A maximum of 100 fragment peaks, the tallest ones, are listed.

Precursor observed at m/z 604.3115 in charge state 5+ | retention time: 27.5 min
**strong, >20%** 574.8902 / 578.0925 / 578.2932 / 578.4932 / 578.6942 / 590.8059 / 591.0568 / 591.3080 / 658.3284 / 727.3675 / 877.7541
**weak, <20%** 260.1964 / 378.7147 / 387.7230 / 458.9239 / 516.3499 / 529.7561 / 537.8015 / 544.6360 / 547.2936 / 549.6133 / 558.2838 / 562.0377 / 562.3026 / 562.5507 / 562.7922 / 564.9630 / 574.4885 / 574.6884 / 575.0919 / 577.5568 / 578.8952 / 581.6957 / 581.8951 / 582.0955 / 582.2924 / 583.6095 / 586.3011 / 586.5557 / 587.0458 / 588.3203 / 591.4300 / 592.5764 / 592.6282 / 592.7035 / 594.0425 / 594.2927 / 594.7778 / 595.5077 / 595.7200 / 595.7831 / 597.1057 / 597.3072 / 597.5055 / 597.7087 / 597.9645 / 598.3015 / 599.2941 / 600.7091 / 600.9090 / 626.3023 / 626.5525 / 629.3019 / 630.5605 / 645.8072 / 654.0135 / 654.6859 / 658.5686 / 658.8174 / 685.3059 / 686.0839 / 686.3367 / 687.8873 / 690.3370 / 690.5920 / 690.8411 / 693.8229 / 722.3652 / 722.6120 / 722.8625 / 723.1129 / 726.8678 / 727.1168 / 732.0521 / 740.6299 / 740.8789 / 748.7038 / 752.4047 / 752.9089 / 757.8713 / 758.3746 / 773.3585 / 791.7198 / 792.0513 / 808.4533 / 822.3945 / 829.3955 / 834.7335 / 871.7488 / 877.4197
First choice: RFAPGEDREAQEKETRLTEEEQKKL
Certainty: 0.99
Modified residues: none | Calculated mass: 3016.5214 Da | Share of listed intensity explained: 22% | Backbone bonds with an ion: 12 of 24 | Species: Chlamydomonas reinhardtii | Residues whose order the peaks leave open: R1-E6, R8-E9, A10-Q11, T15-E19, K24-L25
Annotation: 260.1964 = y_2, 378.7147 = y_6-18(2+), 387.7230 = y_6(2+), 458.9239 = y_11(3+), 516.3499 = y_4, 529.7561 = b_9(2+), 544.6360 = y_13(3+), 600.7091 = precursor-18(5+), 600.9090 = precursor-17(5+), 629.3019 = b_11(2+), 654.0135 = y_16(3+), 658.3284 = b_6, 685.3059 = b_12-17(2+), 687.8873 = y_11(2+), 693.8229 = b_12(2+), 748.7038 = b_19(3+), 752.4047 = y_12(2+), 752.9089 = y_12(2+) isotope, 757.8713 = b_13(2+), 758.3746 = b_13(2+) isotope, 773.3585 = b_7, 791.7198 = b_20(3+), 792.0513 = b_20(3+) isotope, 822.3945 = b_14(2+), 834.7335 = b_21(3+), 877.4197 = b_22(3+), 877.7541 = b_22(3+) isotope

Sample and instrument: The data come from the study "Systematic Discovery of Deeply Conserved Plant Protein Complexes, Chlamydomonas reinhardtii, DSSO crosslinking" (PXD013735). Sample species: Chlamydomonas reinhardtii. The proteins had been digested by chymotrypsin. Data were collected with CID fragmentation on Orbitrap Fusion Lumos.